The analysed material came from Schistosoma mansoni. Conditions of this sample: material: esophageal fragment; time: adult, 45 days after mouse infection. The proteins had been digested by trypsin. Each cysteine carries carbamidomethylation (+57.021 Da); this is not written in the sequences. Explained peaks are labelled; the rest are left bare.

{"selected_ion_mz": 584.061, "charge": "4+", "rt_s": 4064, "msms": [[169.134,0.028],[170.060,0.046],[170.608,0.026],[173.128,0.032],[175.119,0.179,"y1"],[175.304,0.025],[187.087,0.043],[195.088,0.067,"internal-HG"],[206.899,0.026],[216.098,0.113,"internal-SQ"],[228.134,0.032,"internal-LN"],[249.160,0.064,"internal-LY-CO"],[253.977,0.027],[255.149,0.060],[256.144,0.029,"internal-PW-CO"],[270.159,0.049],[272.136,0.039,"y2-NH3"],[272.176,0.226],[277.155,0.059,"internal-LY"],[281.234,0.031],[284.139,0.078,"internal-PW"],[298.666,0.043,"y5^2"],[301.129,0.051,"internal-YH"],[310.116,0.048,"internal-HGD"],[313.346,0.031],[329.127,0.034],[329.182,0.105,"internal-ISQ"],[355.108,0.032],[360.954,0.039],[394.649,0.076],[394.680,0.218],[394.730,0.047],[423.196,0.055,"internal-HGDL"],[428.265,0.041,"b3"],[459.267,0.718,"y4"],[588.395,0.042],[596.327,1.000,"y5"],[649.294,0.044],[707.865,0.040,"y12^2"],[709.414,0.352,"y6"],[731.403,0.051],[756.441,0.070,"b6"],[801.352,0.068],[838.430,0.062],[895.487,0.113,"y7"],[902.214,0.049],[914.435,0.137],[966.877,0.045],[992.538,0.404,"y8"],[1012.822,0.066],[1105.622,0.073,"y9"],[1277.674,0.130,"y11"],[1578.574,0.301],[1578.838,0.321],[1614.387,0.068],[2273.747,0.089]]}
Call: KWISQLYHGDLPWIHGLNR, probability 0.99
Chemical formula: C110H161N31O26
Cleavages seen: 11 of 18
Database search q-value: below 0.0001